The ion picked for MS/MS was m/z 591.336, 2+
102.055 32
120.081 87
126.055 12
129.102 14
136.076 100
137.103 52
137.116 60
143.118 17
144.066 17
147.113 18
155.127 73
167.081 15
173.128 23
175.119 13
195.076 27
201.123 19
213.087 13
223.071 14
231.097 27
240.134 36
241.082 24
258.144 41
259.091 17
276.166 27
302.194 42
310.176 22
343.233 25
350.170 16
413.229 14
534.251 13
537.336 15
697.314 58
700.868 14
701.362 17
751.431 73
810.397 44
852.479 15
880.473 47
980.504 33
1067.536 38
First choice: R(+10)LGSLVDEFK(+8) (prob. 0.70); alternatively anything else (prob. 0.30)
Measured neutral mass: 1180.657 Da
Fragment annotation: Imm-F (120.08), y1 (155.13), b7 (751.43), y1-H2O (137.12), b8 (880.47), y2 (302.19), internal-LGS (258.14), internal-LGS-H2O (240.13), Imm-E (102.06), a8 (852.48), b5 (537.34), y3-H2O (413.23)

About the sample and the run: The biological source of the sample is Homo sapiens. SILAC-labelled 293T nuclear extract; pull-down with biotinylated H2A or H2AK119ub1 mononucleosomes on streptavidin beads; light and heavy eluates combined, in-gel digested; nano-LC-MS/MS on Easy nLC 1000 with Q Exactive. Conditions of this sample: strain: HEK293T; material: nuclear extract pull-down; extract: mononucleosome pull-down, in-gel digest; bait: H2AK119ub1 mononucleosome and unmodified H2A mononucleosome mixed. Protease: trypsin. Instrument and fragmentation method: Q Exactive, HCD.